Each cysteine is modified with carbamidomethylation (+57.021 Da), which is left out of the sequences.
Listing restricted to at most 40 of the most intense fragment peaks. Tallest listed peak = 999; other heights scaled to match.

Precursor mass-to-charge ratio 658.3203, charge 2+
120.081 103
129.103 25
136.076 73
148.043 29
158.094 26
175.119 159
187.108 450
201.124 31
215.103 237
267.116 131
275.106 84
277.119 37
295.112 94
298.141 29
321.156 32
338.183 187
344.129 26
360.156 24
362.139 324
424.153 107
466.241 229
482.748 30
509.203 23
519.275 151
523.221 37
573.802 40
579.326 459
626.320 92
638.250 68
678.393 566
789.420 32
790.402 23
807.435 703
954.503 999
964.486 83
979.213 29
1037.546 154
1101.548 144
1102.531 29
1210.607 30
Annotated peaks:
175.119: y1 +R
338.183: y2 +Y
466.241: y3 +Q
579.326: y4 +L
678.393: y5 +V
807.435: y6 +E
954.503: y7 +F
1101.548: y8 +M(+15.99)
215.103: b2 +DV
362.139: b3 +M(+15.99)
509.203: b4 +F
638.250: b5 +E
158.094: y1-NH3
321.156: y2-NH3
789.420: y6-H2O
1037.546: y8-CH4SO
298.141: b3-CH4SO
344.129: b3-H2O
187.108: a2
626.320: precursor-CH4SO++
267.116: internal M(+15.99)F-CO
277.119: internal FE
295.112: internal M(+15.99)F
424.153: internal M(+15.99)FE
523.221: internal VM(+15.99)FE
120.081: imm(F)
136.076: imm(Y)
Peptide call: DVM(+15.99)FEVLQYR
Est. probability: 99%
Also possible: nothing close
Chemical formula: C59H90N14O18S | Theoretical neutral mass: 1314.6278 Da | Source protein: Dynein, axonemal, heavy chain 3, isoform D (Dnah3, Q9VZ77) | Location: 1241-1250 | Measured neutral mass: 1314.626 Da | Order taken from the database: D1-V2

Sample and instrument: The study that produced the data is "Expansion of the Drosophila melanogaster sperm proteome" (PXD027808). Organism: Drosophila melanogaster. Experimental condition: strain: w1118; material: sperm from seminal vesicles; time: 7 days old; medium: cornmeal medium. Peptides were produced with trypsin as the protease. Data were collected on Q Exactive.